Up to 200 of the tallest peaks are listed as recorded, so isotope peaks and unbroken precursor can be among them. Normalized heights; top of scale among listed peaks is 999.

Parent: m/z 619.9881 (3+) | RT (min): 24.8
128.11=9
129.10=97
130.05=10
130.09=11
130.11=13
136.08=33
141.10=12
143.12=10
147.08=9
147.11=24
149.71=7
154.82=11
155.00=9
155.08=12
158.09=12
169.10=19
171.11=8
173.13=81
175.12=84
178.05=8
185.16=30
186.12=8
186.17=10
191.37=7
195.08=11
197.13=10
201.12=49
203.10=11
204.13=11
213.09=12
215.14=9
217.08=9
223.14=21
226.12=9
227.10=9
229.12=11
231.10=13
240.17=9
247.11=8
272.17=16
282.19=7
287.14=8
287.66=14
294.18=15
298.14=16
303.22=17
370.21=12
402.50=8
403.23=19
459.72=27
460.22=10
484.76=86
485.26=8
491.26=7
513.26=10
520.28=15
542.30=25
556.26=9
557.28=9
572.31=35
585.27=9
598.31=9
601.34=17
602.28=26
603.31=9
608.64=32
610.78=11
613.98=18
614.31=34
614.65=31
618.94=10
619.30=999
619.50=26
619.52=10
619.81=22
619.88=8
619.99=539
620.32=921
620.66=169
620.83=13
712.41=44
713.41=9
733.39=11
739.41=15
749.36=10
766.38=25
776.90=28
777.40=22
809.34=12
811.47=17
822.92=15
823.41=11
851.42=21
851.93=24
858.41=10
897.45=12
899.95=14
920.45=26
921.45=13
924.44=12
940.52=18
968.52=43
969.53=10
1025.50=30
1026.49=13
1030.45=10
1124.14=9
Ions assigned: 175.12: y1; 223.14: y3 2+; 287.66: y4 2+; 459.72: y7 2+; 602.28: y10 2+; 766.38: y13 2+; 822.92: y14 2+; 542.30: b4; 712.41: b6; 811.47: b7; 940.52: b8; 158.09: y1-NH3; 557.28: y4-NH3; 1030.45: y8-NH3; 613.98: prec-H2O 3+; 614.31: prec-NH3 3+; 619.99: prec 3+; 460.22: y7 2+ isotope; 614.65: prec-NH3 3+ isotope; 713.41: b6 isotope
ID: [+57.0215]-RLSQIGVENTEENRR
Assignment confidence: 70%
Neutral mass: 1856.942 Da

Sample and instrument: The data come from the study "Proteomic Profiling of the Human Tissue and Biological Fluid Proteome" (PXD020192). The sample analysed here came from Homo sapiens. Enzymatic digestion was performed using trypsin. MS2 spectra: HCD, acquired on Q Exactive HF.